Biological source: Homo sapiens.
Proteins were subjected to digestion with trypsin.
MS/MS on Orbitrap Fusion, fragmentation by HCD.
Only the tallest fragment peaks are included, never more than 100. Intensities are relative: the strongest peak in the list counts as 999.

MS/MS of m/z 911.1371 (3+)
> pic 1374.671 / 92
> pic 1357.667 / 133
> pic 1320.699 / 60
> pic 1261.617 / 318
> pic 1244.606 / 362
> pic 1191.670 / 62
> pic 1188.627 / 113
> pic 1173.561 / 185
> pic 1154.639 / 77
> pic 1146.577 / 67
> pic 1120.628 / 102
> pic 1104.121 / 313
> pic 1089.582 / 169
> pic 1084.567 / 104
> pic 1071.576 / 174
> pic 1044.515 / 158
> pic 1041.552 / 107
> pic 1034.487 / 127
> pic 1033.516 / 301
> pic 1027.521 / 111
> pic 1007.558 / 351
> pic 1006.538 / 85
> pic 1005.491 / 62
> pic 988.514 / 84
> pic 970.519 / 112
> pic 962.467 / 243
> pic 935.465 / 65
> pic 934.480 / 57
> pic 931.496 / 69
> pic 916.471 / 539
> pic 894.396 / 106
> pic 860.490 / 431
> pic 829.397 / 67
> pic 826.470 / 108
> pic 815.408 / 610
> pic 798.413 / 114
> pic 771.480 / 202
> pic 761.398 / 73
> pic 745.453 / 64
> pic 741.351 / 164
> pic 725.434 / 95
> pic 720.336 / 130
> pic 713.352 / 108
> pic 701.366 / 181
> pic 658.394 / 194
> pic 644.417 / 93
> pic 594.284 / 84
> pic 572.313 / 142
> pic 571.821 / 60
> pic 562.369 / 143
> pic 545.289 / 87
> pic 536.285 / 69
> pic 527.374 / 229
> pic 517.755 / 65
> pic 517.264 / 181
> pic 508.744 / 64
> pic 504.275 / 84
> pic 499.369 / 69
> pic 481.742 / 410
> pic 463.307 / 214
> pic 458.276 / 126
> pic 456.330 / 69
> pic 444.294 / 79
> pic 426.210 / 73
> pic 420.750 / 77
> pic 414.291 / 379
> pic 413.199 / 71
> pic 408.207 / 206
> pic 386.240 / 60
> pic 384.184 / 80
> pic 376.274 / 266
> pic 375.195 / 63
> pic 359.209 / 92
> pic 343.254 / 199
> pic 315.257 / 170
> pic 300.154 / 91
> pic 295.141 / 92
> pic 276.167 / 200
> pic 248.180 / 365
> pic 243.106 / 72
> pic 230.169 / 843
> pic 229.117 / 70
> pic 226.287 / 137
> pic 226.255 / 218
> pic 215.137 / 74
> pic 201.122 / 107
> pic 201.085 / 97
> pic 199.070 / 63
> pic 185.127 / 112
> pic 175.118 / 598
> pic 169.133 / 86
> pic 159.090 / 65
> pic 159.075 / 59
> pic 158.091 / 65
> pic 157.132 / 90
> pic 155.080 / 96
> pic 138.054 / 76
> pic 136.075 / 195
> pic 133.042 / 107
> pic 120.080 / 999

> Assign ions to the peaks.
y(1) (175.118); y(2) (276.167); y(4) (504.275); y(6) (720.336); y(8) (916.471); y(9) (1044.515); y(10) (1173.561); y(11) (1244.606); b(1) (359.209); b(2) (458.276); b(3) (572.313); b(4) (701.366); b(5) (815.408); b(6) (962.467); b(7) (1033.516); b(8) (1146.577); b(9) (1261.617); y(1)-NH3 (158.091); y(9)-NH3 (1027.521); b(10)-NH3 (1357.667); a(6) (934.480); AID internal (300.154); PVSE internal (413.199); imm(F) (120.080); whole tag (230.169)

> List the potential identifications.
1. (tmt)-EVNENFAIDLIAEQPVSEVETR | secure

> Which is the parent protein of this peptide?
NADH dehydrogenase [ubiquinone] iron-sulfur protein 6, mitochondrial (NDUFS6, O75380), residues 62 to 83.